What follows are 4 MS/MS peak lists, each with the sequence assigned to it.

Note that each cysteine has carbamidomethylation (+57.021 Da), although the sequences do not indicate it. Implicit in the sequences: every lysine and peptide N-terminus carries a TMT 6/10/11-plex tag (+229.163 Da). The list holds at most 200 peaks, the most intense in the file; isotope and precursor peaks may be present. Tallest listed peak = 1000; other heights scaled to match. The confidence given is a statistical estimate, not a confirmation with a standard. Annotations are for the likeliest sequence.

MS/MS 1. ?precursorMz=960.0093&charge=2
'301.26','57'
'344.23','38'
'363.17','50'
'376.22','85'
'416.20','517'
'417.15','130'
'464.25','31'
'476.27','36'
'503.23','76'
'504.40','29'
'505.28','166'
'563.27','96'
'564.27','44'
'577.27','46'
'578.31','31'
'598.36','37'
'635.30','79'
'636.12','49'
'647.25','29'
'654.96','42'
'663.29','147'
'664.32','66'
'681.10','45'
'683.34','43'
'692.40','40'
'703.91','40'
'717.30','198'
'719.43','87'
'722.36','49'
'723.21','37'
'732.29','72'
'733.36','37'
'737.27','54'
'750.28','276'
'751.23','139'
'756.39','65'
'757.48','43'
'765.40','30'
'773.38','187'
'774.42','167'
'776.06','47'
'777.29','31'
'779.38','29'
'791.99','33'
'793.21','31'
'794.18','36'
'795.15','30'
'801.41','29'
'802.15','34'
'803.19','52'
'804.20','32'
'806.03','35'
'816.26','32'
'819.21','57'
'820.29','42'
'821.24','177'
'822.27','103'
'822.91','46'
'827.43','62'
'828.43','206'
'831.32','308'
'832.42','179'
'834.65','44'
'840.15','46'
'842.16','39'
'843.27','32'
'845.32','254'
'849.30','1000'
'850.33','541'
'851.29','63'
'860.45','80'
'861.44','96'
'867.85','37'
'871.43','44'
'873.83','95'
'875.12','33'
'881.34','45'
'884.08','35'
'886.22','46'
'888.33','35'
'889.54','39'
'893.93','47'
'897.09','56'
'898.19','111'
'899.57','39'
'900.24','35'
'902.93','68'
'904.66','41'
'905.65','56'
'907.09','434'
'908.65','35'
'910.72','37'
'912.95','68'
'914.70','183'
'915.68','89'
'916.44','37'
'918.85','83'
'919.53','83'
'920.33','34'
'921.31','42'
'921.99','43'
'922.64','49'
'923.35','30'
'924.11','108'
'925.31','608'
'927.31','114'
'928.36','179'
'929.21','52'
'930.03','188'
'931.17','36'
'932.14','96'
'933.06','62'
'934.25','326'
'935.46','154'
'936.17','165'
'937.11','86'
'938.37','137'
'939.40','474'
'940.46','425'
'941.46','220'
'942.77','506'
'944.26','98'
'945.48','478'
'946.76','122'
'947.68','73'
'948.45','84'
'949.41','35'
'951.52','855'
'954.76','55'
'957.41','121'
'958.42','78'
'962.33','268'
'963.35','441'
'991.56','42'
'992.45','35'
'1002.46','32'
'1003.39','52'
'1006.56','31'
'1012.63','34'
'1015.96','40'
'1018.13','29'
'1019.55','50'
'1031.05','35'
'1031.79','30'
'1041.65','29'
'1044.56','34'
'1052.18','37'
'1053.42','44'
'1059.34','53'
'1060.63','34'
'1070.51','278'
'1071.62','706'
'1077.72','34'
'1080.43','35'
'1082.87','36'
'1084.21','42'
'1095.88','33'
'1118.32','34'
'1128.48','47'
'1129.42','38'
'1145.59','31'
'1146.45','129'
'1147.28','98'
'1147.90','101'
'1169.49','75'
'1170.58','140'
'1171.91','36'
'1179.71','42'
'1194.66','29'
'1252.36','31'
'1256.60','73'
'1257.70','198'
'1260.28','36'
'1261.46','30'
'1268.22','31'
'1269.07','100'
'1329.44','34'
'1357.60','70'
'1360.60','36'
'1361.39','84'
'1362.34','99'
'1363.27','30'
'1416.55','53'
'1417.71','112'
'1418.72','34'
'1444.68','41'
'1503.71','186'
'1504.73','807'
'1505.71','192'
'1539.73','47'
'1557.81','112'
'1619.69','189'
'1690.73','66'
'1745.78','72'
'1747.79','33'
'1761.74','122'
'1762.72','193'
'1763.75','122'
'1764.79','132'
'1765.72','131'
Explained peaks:
363.17	y3
476.27	y4
563.27	y5
773.38	y7
860.45	y8
957.41	y9
1070.51	y10
1256.60	y12
1503.71	y14
416.20	b2
503.23	b3
663.29	b4
750.28	b5
849.30	b6
962.33	b7
1146.45	b9
756.39	y7-NH3
732.29	b5-H2O
831.32	b6-H2O
1128.48	b9-H2O
635.30	a4
821.24	a6
417.15	b2 M+1
504.40	b3 M+1
564.27	y5 M+1
664.32	b4 M+1
733.36	b5-H2O M+1
751.23	b5 M+1
832.42	b6-H2O M+1
850.33	b6 M+1
958.42	y9 M+1
1129.42	b9-H2O M+1
1147.28	b9 M+1
Assignment: ADSCSVLPSPLSISTR, 99%
Error: +0.4 ppm; Matched intensity: 25%

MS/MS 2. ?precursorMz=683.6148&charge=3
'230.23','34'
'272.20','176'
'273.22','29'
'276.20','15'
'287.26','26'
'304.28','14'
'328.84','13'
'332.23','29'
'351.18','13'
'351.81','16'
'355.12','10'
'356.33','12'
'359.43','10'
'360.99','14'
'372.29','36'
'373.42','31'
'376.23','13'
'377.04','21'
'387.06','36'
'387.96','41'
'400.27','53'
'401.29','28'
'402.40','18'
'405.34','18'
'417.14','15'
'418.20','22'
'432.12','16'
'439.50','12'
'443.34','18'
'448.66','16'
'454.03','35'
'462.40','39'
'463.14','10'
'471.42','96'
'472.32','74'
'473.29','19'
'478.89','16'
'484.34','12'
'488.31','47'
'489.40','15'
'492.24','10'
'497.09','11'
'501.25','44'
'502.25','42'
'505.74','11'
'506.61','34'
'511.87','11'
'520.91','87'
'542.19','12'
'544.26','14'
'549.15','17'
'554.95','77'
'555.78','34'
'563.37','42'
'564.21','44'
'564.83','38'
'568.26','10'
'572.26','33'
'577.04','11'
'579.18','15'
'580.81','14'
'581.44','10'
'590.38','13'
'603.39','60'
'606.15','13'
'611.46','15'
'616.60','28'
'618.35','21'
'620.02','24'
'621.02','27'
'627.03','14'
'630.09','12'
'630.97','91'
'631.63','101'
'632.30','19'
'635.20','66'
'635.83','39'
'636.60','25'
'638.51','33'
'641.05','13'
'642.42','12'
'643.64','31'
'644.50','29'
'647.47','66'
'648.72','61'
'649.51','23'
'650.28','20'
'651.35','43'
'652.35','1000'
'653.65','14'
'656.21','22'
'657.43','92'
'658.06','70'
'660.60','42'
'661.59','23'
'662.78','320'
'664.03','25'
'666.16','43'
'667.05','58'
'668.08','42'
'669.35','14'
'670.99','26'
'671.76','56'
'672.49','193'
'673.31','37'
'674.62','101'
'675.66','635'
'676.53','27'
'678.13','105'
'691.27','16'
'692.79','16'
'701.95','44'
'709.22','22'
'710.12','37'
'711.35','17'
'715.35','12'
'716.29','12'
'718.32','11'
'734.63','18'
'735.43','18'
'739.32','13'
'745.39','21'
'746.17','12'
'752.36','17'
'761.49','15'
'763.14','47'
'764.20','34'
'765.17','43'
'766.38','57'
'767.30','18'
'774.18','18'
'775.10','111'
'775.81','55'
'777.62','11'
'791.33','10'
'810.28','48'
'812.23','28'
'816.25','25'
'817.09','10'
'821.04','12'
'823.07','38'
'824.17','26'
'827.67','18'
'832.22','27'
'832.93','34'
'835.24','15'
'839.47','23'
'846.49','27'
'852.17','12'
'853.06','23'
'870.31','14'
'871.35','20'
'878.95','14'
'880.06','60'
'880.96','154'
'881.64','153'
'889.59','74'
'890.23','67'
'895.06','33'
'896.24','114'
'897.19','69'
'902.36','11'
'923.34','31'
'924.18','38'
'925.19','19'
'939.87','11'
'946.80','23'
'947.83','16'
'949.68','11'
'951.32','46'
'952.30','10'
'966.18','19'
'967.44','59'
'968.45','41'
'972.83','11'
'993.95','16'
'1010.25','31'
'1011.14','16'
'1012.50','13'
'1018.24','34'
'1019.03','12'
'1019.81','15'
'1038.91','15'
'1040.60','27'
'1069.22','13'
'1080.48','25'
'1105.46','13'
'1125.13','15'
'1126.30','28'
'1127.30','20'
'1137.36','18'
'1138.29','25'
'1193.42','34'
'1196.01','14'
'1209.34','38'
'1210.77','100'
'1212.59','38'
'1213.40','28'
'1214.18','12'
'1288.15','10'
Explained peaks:
272.20	y2
501.25	y4
923.34	y7
810.28	b5
775.10	b11++
Assignment: MTSCTNDSCDFNDPR, 90%
Error: -0.5 ppm; Matched intensity: 5%

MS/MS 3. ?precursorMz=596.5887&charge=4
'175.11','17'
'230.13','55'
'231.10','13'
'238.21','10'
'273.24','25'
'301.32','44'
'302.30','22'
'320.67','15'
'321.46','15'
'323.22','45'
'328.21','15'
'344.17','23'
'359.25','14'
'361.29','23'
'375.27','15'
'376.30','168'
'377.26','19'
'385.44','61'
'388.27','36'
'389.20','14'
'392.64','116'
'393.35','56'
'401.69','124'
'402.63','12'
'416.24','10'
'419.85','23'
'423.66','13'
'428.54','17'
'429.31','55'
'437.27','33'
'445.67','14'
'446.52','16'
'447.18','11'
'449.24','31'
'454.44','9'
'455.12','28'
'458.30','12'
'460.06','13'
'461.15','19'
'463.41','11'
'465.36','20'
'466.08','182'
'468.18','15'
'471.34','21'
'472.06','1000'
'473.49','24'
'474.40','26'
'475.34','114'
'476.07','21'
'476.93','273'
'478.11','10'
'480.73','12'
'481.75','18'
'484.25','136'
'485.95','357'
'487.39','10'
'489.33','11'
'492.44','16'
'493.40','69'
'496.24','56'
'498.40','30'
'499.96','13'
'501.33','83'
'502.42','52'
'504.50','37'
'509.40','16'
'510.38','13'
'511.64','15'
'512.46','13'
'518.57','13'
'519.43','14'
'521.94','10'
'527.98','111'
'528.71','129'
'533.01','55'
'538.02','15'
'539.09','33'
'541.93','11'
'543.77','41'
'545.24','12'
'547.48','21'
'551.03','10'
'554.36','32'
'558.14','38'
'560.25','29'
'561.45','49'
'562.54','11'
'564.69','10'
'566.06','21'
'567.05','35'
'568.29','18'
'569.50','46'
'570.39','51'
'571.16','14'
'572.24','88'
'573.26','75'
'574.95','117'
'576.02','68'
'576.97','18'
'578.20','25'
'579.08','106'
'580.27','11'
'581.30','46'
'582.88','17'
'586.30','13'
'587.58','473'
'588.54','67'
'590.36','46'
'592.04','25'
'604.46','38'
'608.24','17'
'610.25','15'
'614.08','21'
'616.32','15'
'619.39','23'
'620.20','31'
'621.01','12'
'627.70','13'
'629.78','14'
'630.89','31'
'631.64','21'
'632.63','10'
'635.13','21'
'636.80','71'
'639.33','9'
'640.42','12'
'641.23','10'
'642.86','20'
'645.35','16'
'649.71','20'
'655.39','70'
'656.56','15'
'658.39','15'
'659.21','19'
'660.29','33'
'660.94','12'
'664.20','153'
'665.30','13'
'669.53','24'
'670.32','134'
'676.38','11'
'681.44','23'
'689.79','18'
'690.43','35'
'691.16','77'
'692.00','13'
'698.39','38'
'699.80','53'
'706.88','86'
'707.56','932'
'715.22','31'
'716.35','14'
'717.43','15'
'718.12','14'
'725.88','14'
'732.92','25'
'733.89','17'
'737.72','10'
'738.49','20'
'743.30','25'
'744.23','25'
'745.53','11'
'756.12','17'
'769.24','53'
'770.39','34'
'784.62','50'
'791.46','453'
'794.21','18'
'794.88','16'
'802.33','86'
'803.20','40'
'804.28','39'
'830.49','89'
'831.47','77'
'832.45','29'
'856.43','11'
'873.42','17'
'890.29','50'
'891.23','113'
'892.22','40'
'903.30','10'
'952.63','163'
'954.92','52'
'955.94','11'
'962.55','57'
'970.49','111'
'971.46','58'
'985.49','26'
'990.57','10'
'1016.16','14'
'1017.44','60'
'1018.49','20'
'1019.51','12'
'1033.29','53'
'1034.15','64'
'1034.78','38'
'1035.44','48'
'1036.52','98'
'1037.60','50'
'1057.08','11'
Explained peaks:
376.30	y1
475.34	y2
604.46	y3
802.33	y5
401.69	y5++
970.49	y7
485.95	y7++
985.49	b7
528.71	b8++
707.56	b9++
791.46	b11++
952.63	y7-H2O
377.26	y1 M+1
803.20	y5 M+1
971.46	y7 M+1
Assignment: SEPPESEAKPAPTEVK, 99%
Error: +0.3 ppm; Matched intensity: 27%

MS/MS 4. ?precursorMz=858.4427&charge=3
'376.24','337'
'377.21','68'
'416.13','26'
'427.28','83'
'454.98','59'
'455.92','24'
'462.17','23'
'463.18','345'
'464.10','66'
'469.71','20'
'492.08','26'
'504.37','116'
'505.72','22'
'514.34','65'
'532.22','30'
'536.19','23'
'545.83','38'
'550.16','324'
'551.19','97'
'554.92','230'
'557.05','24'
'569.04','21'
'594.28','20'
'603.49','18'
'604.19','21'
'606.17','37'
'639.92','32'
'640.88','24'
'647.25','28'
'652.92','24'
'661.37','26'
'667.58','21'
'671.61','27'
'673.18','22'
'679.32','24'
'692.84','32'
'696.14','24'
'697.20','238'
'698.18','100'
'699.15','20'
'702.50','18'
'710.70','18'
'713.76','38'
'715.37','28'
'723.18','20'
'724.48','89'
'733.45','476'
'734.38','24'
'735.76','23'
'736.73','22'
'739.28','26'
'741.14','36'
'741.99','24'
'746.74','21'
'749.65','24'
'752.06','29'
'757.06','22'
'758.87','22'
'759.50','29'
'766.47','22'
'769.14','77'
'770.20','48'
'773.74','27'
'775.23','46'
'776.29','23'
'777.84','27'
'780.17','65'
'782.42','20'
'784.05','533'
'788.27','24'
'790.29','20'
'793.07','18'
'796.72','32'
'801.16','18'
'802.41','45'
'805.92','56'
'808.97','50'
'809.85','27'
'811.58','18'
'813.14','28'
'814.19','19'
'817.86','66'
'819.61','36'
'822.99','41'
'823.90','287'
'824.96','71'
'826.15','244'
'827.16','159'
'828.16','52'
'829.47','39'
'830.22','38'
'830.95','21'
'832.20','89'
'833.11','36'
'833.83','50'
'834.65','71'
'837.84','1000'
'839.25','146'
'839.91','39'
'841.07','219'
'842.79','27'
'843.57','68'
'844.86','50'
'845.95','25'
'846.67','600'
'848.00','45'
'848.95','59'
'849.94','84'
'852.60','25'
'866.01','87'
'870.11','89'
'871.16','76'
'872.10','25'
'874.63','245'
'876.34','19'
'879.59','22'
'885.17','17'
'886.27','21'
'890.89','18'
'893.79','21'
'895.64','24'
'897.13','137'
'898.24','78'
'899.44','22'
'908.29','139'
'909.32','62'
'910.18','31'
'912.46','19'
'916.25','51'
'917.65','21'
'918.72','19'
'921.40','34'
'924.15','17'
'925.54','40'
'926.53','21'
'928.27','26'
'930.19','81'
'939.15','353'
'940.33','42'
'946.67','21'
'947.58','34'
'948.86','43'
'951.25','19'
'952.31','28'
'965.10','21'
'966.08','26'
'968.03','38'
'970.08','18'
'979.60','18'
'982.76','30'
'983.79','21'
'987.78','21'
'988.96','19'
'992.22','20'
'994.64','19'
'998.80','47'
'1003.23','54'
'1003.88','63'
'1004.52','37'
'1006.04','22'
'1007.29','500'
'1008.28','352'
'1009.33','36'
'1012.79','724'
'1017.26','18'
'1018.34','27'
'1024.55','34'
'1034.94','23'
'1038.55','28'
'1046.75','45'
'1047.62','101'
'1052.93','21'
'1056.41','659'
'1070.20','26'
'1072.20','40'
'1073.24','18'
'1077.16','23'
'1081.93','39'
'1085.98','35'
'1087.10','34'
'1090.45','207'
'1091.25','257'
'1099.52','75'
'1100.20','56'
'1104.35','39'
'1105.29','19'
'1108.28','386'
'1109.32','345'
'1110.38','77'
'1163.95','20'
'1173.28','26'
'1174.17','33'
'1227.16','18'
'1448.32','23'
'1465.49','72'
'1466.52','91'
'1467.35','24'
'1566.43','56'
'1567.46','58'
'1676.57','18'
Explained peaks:
376.24	y1
463.18	y2
550.16	y3
697.20	y4
826.15	y5
1465.49	y11
733.45	y11++
784.05	y12++
492.08	b2
606.17	b3
780.17	b5
908.29	b7
1007.29	b8
504.37	b8++
1108.28	b9
554.92	b9++
839.25	b14++
874.63	b15++
939.15	b16++
1012.79	b17++
1056.41	b18++
724.48	y11-H2O++ or b12++
897.13	y6 or y15++
930.19	b16-H2O++ or b16-NH3++
1090.45	b9-H2O or b19-H2O++
377.21	y1 M+1
551.19	y3 M+1
698.18	y4 M+1
827.16	y5 M+1
909.32	b7 M+1
1008.28	b8 M+1
Assignment: VYNSSGAVTPQDDLAEFSSK, 99%
Error: +0.0 ppm; Matched intensity: 48%

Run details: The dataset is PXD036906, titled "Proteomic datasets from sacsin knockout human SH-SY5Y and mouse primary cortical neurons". Sample source (organism): Mus musculus. Digested with trypsin. Precursors were fragmented using CID. Fragments were measured at unit resolution, so match them within 0.5 m/z.